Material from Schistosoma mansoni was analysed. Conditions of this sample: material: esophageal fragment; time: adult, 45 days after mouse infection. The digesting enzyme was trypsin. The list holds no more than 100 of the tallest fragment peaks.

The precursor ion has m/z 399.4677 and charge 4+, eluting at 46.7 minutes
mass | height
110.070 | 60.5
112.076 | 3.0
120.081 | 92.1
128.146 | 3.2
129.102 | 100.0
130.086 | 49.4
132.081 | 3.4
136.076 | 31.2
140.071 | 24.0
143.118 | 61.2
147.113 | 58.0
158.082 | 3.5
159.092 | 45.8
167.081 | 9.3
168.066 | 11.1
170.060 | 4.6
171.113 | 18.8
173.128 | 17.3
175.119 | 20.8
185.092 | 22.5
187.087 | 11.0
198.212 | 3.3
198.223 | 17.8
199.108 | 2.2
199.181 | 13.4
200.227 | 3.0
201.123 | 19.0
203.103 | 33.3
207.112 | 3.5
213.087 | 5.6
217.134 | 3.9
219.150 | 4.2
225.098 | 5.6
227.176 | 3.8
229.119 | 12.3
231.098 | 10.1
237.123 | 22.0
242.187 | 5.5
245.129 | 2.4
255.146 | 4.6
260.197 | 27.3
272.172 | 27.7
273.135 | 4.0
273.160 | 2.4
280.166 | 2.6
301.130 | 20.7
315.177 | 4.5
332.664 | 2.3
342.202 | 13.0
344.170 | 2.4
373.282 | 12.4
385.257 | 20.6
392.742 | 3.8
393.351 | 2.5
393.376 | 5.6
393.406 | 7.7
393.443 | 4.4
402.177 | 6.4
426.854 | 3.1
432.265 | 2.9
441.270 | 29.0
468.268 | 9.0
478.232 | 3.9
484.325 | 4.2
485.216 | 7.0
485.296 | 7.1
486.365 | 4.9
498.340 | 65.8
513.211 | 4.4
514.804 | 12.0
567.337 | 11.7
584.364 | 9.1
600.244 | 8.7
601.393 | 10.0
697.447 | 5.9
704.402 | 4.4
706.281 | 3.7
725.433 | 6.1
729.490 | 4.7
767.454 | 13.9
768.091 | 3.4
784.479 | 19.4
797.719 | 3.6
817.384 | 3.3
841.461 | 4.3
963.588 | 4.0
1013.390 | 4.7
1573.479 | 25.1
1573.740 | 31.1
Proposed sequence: TETYHSFKDILLK [99%]
Modified residues: none
Formula: C74H115N17O22
Theoretical neutral mass: 1593.8403 Da
Intensity explained: 41%
Bond coverage: 8 of 12
Protein match: Cofilin, actophorin, putative (G4LX89)
Residues: 46-58
Species: Schistosoma mansoni
Order taken from the database: T1-E2, T3-H5, S6-F7
Fragment ions: {"imm H": 110.070, "imm F": 120.081, "y1-18": 129.102, "y1-17": 130.086, "imm Y": 136.076, "y1": 147.113, "a2": 203.103, "b2-18": 213.087, "b2": 231.098, "y2-18": 242.187, "y2": 260.197, "int(DIL)": 342.202, "y3": 373.282, "int(TYH)": 402.177, "int(SFKD)": 478.232, "y4": 486.365, "y5-17": 584.364, "y5": 601.393, "y6": 729.490, "y8": 963.588}